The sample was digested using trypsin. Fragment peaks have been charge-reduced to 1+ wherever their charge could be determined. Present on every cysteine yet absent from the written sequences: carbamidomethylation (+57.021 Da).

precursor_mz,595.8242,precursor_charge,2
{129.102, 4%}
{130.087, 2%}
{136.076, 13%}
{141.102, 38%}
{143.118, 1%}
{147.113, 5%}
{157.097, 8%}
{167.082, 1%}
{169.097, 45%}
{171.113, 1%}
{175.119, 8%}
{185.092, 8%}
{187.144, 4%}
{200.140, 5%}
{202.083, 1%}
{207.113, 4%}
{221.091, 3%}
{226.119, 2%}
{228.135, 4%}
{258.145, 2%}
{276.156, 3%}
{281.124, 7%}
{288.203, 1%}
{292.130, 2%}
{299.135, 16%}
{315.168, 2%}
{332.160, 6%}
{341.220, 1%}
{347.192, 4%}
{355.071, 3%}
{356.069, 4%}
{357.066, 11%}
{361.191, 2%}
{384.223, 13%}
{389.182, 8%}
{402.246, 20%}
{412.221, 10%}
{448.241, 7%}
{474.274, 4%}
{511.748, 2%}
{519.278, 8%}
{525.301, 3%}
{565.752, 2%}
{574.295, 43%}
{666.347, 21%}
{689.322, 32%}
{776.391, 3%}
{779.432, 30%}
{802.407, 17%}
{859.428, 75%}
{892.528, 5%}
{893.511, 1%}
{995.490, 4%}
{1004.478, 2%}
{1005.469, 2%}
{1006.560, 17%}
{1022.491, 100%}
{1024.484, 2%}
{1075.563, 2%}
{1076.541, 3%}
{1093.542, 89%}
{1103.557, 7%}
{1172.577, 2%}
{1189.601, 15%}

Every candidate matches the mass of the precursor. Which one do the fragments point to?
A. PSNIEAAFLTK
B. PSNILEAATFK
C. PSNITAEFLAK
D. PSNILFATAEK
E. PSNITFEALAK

PSNILFATAEK, candidate D.

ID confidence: near certain, 99%
Ions assigned:
y1 +K 147.11
y2 +E 276.16
y3 +A 347.19
y4 +T 448.24
y5 +A 519.28
y6 +F 666.35
y7 +L 779.43
y9 +NI 1006.56
b2 +PS 185.09
b3 +N 299.14
b4 +I 412.22
b5 +L 525.30
y1-H2O 129.10
y1-NH3 130.09
y2-H2O 258.15
b2-H2O 167.08
b3-H2O 281.12
a2 157.10
a4 384.22
int SNI 315.17
int NIL 341.22